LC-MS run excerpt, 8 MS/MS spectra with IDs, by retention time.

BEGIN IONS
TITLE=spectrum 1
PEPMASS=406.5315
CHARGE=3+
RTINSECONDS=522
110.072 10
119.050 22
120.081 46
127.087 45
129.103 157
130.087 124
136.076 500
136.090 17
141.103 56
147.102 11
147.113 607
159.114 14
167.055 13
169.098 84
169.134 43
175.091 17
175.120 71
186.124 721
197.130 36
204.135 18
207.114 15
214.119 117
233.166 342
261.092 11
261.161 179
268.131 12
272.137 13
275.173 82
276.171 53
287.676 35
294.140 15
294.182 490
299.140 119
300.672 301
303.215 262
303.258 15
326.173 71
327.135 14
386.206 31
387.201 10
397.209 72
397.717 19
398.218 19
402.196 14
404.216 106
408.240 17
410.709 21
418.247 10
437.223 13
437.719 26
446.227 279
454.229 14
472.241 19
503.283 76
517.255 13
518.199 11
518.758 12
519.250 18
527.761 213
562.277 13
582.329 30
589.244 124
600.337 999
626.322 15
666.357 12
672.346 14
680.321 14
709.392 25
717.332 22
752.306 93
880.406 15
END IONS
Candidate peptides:
* YYAMDRDKR - 99%
Fragment annotation: {"y1 +R": 175.120, "y2 +K": 303.215, "y3 +D": 418.247, "y4²⁺ +R": 287.676, "y6²⁺ +MD": 410.709, "y7²⁺ +A": 446.227, "y8²⁺ +Y": 527.761, "b2 +YY": 327.135, "y5-NH3": 672.346, "y6-NH3²⁺": 402.196, "y7-H2O²⁺": 437.223, "y7-NH3²⁺": 437.719, "y8-H2O²⁺": 518.758, "y8-NH3²⁺": 519.250, "a2": 299.140, "immonium Y": 136.076}
Looks chimeric with: NVPVEAGK, charge 2, m/z 407.23; its peaks: y1 147.113, y2 204.135, b2 214.119, y3 275.173, y4 404.216, y5 503.283, y6 600.337

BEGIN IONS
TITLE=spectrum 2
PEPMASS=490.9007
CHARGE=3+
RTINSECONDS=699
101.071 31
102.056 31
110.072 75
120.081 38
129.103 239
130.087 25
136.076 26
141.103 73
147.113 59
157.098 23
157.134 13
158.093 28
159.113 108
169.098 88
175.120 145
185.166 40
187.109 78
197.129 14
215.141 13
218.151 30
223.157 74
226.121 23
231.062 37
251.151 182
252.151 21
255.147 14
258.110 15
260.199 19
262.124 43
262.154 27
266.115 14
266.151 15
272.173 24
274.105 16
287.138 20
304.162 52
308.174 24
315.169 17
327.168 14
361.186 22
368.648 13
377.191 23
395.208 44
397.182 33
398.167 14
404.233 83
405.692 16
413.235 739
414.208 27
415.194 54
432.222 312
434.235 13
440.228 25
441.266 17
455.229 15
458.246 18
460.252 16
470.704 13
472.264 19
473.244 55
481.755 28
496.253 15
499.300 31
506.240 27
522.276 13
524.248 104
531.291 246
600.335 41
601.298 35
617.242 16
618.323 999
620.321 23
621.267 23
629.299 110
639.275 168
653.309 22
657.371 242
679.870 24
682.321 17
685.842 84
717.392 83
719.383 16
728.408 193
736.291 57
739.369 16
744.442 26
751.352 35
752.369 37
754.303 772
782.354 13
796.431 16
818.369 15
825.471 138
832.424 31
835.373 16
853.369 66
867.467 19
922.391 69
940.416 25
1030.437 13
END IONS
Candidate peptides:
* HLGSEDDVSVQER - 99%
Fragment annotation: {"y1 +R": 175.120, "y2 +E": 304.162, "y3 +Q": 432.222, "y4 +V": 531.291, "y4²⁺": 266.151, "y5 +S": 618.323, "y6 +V": 717.392, "y7 +D": 832.424, "b2 +HL": 251.151, "b3 +G": 308.174, "b4 +S": 395.208, "b5 +E": 524.248, "b6 +D": 639.275, "b7 +D": 754.303, "b8 +V": 853.369, "b9²⁺ +S": 470.704, "y1-NH3": 158.093, "y2-NH3": 287.138, "y3-H2O": 414.208, "y3-NH3": 415.194, "y5-NH3": 601.298, "b4-H2O": 377.191, "b5-H2O": 506.240, "b6-H2O": 621.267, "b7-H2O": 736.291, "b7-H2O²⁺": 368.648, "b9-H2O": 922.391, "a2": 223.157, "a5": 496.253, "int VS-CO": 159.113, "int VS-H2O": 169.098, "int VS": 187.109, "int DD": 231.062, "int QE": 258.110, "int GSE": 274.105, "int SVQ": 315.169, "immonium Q": 101.071, "immonium E": 102.056, "immonium H": 110.072}

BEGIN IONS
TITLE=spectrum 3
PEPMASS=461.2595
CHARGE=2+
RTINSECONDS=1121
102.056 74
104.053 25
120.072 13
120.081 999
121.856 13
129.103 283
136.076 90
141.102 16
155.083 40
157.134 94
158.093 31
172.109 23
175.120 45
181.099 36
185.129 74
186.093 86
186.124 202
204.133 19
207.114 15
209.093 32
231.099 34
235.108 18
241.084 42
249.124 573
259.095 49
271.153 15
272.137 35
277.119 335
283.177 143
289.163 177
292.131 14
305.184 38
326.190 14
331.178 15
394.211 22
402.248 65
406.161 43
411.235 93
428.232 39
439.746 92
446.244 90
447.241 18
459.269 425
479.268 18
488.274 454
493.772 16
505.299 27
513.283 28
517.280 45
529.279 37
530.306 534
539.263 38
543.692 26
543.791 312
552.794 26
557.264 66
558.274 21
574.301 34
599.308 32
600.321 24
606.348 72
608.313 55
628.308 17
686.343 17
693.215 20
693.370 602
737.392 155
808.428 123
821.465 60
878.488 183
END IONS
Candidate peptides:
* IAMTSITGK - 90%
Fragment annotation: {"y2 +GK": 204.133, "y3 +T": 305.184, "y5 +SI": 505.299, "y6 +T": 606.348, "y7 +M": 737.392, "y8 +A": 808.428, "b2 +IA": 185.129, "y1-H2O": 129.103, "y2-H2O": 186.124, "y5-NH3": 488.274, "a2": 157.134, "immonium M": 104.053}
Looks chimeric with: FEEPGKYAGLGGR, charge 3, m/z 460.90; its peaks: y1 175.120, b2 277.119, y3 289.163, y4 402.248, b3 406.161, y5 459.269, y6 530.306, y7 693.370, y8 821.465, y9 878.488

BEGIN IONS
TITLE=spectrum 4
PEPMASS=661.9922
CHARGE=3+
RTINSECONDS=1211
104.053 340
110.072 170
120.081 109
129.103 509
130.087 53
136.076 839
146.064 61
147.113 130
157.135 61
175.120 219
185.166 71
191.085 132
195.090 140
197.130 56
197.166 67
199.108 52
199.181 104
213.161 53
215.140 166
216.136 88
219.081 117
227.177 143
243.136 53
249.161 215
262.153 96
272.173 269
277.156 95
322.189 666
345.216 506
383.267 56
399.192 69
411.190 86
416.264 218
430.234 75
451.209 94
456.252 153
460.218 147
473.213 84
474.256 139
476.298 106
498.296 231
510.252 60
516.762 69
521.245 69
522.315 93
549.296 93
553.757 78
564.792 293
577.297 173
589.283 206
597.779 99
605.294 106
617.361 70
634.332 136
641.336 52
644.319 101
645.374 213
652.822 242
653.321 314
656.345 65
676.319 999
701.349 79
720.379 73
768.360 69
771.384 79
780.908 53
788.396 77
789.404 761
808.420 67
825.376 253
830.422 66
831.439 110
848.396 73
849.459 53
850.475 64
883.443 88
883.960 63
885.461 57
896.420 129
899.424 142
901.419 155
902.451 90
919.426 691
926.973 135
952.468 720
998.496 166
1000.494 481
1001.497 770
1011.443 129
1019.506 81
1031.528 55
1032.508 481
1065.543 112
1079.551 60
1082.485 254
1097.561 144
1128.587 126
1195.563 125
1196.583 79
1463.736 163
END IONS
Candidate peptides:
* MSSSKPETAIYLSDEPTK - 99%
Fragment annotation: {"y1 +K": 147.113, "y3 +PT": 345.216, "y4 +E": 474.256, "y5 +D": 589.283, "y6 +S": 676.319, "y7 +L": 789.404, "y8 +Y": 952.468, "y9 +I": 1065.543, "y13": 1463.736, "y16²⁺ +SSK": 883.443, "y17²⁺ +S": 926.973, "b2 +MS": 219.081, "b5 +SSK": 521.245, "b8 +PET": 848.396, "b9 +A": 919.426, "b9²⁺": 460.218, "b10 +I": 1032.508, "b10²⁺": 516.762, "b11 +Y": 1195.563, "y1-H2O": 129.103, "y1-NH3": 130.087, "y4-H2O": 456.252, "y7-H2O": 771.384, "y15-NH3²⁺": 831.439, "b9-H2O": 901.419, "b9-H2O²⁺": 451.209, "a2": 191.085, "int PT": 199.108, "int SK": 216.136, "int IY-CO": 249.161, "int IY": 277.156, "int PETA": 399.192, "immonium M": 104.053, "immonium Y": 136.076}

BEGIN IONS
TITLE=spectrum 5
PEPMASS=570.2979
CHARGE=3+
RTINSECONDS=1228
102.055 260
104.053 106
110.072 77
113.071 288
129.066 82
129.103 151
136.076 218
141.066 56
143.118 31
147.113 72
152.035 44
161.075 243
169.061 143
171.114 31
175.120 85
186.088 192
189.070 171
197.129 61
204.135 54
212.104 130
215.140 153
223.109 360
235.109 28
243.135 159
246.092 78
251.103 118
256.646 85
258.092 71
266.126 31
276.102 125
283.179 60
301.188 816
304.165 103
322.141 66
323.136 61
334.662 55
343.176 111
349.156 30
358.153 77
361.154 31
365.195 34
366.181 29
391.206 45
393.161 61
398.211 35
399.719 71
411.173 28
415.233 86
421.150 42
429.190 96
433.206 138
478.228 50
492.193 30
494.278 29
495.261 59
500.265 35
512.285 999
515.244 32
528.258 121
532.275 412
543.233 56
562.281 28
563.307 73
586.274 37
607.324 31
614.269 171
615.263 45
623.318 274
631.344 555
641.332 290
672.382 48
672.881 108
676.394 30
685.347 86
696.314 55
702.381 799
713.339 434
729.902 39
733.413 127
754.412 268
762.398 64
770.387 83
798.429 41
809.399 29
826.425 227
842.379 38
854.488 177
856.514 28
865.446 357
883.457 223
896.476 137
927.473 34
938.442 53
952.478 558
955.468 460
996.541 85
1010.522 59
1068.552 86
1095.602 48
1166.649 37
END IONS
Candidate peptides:
* GQYGHAVIEIEPNPGK - 99%
Fragment annotation: {"y1 +K": 147.113, "y2 +G": 204.135, "y3 +P": 301.188, "y4 +N": 415.233, "y5 +P": 512.285, "y5²⁺": 256.646, "y6 +E": 641.332, "y7 +I": 754.412, "y8 +E": 883.457, "y9 +I": 996.541, "y10 +V": 1095.602, "y11 +A": 1166.649, "y14²⁺ +YGH": 762.398, "b2 +GQ": 186.088, "b3 +Y": 349.156, "b5 +GH": 543.233, "b6 +A": 614.269, "b7 +V": 713.339, "b8 +I": 826.425, "b9 +E": 955.468, "b10 +I": 1068.552, "y1-H2O": 129.103, "y3-H2O": 283.179, "y5-NH3": 495.261, "y6-H2O": 623.318, "y8-H2O": 865.446, "b2-NH3": 169.061, "b7-NH3": 696.314, "b8-NH3": 809.399, "b9-NH3": 938.442, "a6": 586.274, "a7": 685.347, "a8": 798.429, "a9": 927.473, "int AV-CO": 143.118, "int AV": 171.114, "int PN": 212.104, "int IE-CO": 215.140, "int IE": 243.135, "int GHA": 266.126, "int YGH": 358.153, "int GHAV": 365.195, "int PNPG": 366.181, "int YGHA": 429.190, "immonium E": 102.055, "immonium H": 110.072, "immonium Y": 136.076}
Looks chimeric with: GMSYAVVEER, charge 2, m/z 570.77; its peaks: y1 175.120, b2 189.070, b3 276.102, y2 304.165, y3 433.206, y4 532.275, y5 631.344, y6 702.381, y8 952.478

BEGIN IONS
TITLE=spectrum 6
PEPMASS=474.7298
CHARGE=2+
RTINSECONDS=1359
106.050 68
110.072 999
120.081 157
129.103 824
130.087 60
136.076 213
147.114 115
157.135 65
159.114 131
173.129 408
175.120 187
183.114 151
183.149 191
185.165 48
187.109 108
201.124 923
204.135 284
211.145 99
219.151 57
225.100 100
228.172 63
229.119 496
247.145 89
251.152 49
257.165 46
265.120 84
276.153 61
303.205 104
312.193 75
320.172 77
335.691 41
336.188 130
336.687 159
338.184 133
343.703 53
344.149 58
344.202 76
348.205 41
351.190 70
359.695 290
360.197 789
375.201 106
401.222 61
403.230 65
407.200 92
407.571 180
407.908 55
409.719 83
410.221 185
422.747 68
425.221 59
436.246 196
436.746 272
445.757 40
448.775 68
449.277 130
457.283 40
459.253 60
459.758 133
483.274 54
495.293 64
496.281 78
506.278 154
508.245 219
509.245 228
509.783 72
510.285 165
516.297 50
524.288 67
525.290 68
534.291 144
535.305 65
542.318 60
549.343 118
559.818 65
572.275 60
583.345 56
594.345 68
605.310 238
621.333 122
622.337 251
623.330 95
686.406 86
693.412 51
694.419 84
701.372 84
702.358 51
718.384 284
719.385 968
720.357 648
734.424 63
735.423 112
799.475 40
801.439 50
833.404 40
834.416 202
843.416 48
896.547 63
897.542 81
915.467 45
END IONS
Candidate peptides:
* DLDAMVER - 90%
Fragment annotation: {"y1 +R": 175.120, "y3 +VE": 403.230, "y5 +AM": 605.310, "b2 +DL": 229.119, "b3 +D": 344.149, "a2": 201.124}
Looks chimeric with: SLHSVPLHFVVKG, charge 3, m/z 473.94; its peaks: y2 204.135, y3 303.205, b3 338.184, b5 524.288, y5 549.343, y6 686.406, b7 734.424

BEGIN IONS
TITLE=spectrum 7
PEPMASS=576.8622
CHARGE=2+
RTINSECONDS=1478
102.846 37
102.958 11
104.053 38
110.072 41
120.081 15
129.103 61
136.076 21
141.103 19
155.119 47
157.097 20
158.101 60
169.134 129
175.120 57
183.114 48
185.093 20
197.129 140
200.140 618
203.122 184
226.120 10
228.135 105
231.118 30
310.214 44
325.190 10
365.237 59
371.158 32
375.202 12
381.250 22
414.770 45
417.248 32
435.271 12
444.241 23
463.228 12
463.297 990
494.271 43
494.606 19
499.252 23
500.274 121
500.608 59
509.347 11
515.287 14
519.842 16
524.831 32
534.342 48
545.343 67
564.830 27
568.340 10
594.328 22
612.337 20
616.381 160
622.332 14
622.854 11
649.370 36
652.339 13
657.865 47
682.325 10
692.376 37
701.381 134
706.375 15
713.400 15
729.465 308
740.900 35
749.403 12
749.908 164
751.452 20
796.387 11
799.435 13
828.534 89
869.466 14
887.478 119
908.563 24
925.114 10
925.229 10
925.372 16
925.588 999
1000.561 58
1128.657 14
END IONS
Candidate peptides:
* NIPVIAKLER - 99%
Fragment annotation: {"y1 +R": 175.120, "y3 +LE": 417.248, "y4 +K": 545.343, "y5 +A": 616.381, "y6 +I": 729.465, "y6²⁺": 365.237, "y7 +V": 828.534, "y7²⁺": 414.770, "y8 +P": 925.588, "y8²⁺": 463.297, "y9²⁺ +I": 519.842, "b2 +NI": 228.135, "b3 +P": 325.190, "y8-NH3": 908.563, "a2": 200.140, "int PV-CO": 169.134, "int PV": 197.129, "int IPV": 310.214, "int PVIA": 381.250, "int PVIAK": 509.347}
Looks chimeric with: MVPSADKLHTDVFLR, charge 3, m/z 576.98; its peaks: b2 231.118, y3 435.271, y4 534.342, y5 649.370, y7 887.478, y8 1000.561, y9 1128.657

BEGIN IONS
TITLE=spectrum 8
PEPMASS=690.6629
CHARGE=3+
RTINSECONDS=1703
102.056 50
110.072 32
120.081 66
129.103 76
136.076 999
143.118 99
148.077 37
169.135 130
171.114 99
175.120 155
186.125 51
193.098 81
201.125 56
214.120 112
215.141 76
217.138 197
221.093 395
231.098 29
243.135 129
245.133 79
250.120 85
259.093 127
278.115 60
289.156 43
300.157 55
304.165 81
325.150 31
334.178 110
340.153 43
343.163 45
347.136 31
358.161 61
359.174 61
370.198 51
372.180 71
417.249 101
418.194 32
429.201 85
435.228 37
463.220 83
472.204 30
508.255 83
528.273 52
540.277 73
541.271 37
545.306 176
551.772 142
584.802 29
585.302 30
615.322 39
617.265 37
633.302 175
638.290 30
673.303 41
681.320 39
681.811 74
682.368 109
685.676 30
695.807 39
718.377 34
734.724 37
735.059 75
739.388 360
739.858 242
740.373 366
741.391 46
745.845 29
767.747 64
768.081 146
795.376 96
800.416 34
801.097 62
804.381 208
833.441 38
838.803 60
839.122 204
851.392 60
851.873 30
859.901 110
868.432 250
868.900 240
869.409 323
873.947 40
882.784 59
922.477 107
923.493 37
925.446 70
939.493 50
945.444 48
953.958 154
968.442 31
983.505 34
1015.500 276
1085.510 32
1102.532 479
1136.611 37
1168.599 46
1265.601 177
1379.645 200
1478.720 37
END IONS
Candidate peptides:
* YGLEEVNYSFEGHQIER - 99%
Fragment annotation: {"y1 +R": 175.120, "y2 +E": 304.165, "y3 +I": 417.249, "y4 +Q": 545.306, "y5 +H": 682.368, "y6 +G": 739.388, "y6²⁺": 370.198, "y7 +E": 868.432, "y8 +F": 1015.500, "y8²⁺": 508.255, "y9 +S": 1102.532, "y9²⁺": 551.772, "y10 +Y": 1265.601, "y10²⁺": 633.302, "y11 +N": 1379.645, "y12 +V": 1478.720, "y12²⁺": 739.858, "y13²⁺ +E": 804.381, "y14²⁺ +E": 868.900, "y15²⁺ +L": 925.446, "y16²⁺ +G": 953.958, "b2 +YG": 221.093, "b3 +L": 334.178, "b4 +E": 463.220, "b8": 968.442, "y9-NH3": 1085.510, "y11-H2O²⁺": 681.320, "y11-NH3²⁺": 681.811, "y13-H2O²⁺": 795.376, "y14-H2O²⁺": 859.901, "y16-NH3²⁺": 945.444, "a2": 193.098, "a4": 435.228, "int GL-CO": 143.118, "int GL": 171.114, "int VN-CO": 186.125, "int VN": 214.120, "int LE-CO": 215.141, "int EE-CO": 231.098, "int LE": 243.135, "int NY-CO": 250.120, "int EE": 259.093, "int NY": 278.115, "int GLE": 300.157, "int EVN-H2O": 325.150, "int EEV-H2O": 340.153, "int EVN": 343.163, "int EEV": 358.161, "int LEE": 372.180, "int GLEE": 429.201, "int EEVN": 472.204, "immonium E": 102.056, "immonium H": 110.072, "immonium F": 120.081, "immonium Y": 136.076, "y14²⁺ 13C": 869.409}

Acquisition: The study's record names Nitratidesulfovibrio vulgaris str. Hildenborough and Methanococcus maripaludis S2. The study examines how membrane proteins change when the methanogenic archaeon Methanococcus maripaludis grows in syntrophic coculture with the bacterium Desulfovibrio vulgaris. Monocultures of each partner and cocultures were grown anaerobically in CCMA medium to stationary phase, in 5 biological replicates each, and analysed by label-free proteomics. Experimental condition: material: whole cells; medium: CCMA medium, anaerobic, 37 °C; time: stationary phase. Digestion: trypsin. The instrument was Orbitrap Exploris 480, and the fragmentation method was HCD.